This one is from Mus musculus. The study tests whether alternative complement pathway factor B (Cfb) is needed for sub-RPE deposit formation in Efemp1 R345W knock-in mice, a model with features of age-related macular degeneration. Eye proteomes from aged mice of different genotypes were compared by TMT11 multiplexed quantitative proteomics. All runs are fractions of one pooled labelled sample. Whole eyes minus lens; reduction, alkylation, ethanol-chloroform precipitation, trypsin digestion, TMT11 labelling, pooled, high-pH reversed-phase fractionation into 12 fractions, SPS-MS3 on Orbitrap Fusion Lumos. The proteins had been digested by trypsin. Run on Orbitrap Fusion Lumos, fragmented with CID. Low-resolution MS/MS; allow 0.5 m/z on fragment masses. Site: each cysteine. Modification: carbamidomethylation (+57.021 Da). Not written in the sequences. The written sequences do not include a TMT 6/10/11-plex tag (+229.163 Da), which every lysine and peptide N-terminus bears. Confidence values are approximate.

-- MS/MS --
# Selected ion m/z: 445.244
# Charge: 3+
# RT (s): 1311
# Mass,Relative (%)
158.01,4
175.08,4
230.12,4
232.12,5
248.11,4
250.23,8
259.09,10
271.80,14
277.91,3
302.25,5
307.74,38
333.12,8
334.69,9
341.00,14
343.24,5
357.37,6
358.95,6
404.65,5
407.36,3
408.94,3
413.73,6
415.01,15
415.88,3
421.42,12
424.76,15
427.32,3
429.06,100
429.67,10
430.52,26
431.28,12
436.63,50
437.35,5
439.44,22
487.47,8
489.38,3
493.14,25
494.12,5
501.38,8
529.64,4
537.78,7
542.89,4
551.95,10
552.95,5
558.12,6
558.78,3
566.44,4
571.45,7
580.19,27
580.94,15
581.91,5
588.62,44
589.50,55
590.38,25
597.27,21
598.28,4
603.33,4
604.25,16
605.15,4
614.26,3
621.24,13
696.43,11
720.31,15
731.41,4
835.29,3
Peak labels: y1 +R 175.08 | y2 +G 232.12 | y3 +T 333.12 | y4 +C 493.14 | y5 +Q 621.24 | y6 +V 720.31 | y7 +D 835.29 | b1 +I 343.24 | b2(2+) +R 250.23 | b3 +D 614.26 | b3(2+) 307.74 | b4(2+) +V 357.37 | b5(2+) +Q 421.42 | b6(2+) +C 501.38 | b7(2+) +T 551.95 | b8(2+) +G 580.19 | y5-NH3 604.25 | b3-NH3 597.27 | p-H2O(3+) 439.44 | y4+i 494.12 | b3-NH3+i 598.28 | y5-NH3+i 605.15
Proposed peptide: IRDVQCTGR (confidence 99%)
Mods: only the fixed ones
Monoisotopic mass: 1332.7135 Da
Explained intensity: 33%
Bonds covered: 8 of 8
Source protein: Phosphoribosylformylglycinamidine synthase (Pfas, Q5SUR0)
Order not shown by the fragments: none